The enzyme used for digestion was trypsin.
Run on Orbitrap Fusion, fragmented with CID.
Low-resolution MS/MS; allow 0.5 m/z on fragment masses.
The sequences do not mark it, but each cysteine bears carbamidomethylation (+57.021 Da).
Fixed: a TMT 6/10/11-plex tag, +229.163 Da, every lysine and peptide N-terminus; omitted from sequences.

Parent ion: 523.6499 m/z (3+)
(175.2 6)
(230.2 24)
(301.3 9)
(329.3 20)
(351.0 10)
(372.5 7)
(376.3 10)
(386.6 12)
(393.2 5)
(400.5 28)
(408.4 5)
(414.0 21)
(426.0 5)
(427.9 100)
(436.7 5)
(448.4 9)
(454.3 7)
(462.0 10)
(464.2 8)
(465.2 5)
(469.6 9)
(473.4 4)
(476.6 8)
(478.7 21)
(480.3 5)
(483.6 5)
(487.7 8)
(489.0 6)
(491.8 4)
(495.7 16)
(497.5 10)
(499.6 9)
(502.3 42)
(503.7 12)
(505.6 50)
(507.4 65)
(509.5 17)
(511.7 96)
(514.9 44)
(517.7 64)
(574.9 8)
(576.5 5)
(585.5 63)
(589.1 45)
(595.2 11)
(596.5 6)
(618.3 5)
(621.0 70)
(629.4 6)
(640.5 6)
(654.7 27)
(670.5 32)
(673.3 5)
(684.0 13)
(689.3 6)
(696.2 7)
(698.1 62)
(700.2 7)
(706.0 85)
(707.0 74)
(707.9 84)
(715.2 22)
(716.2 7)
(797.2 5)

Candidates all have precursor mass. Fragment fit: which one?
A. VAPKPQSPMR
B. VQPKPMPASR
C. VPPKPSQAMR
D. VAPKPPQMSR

D, i.e. VAPKPPQMSR.

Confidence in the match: very high
What each peak is: 175.2 [y1], 329.3 [b1], 393.2 [y3], 427.9 [b4 2+], 476.6 [b5 2+], 497.5 [b3], 517.7 [precursor-H2O 3+], 585.5 [y8 2+], 589.1 [b7 2+], 618.3 [y5], 621.0 [y9 2+], 654.7 [b8 2+], 698.1 [b9 2+], 715.2 [y6], 716.2 [y6 iso1]